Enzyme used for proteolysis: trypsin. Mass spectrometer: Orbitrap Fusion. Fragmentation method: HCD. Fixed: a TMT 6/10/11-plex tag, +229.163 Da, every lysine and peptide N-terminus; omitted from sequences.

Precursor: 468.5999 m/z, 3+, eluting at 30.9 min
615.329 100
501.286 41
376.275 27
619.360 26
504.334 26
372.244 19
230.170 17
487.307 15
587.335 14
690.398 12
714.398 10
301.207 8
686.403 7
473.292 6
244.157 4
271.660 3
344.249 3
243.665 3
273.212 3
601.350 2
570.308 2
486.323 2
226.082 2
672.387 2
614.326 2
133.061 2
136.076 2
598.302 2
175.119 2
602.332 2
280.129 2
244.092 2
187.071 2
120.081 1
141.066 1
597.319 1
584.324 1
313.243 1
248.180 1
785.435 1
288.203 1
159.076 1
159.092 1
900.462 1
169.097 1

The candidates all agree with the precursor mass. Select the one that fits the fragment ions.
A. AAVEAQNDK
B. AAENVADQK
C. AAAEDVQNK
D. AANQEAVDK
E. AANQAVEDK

B

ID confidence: near certain
Assignments: AD-CO internal (159.076); AD internal (187.071); EN-H2O internal (226.082); whole tag (230.170); EN internal (244.092); y2-NH3++ (244.157); a1 (273.212); b1 (301.207); a2 (344.249); b2 (372.244); y1 (376.275); a3 (473.292); y2-H2O (486.323); y2-NH3 (487.307); b3 (501.286); y2 (504.334); a4 (587.335); b4-H2O (597.319); b4-NH3 (598.302); y3-H2O (601.350); y3-NH3 (602.332); b4 (615.329); y3 (619.360); y4-H2O (672.387); a5 (686.403); y4 (690.398); b5 (714.398); b6 (785.435); b7 (900.462)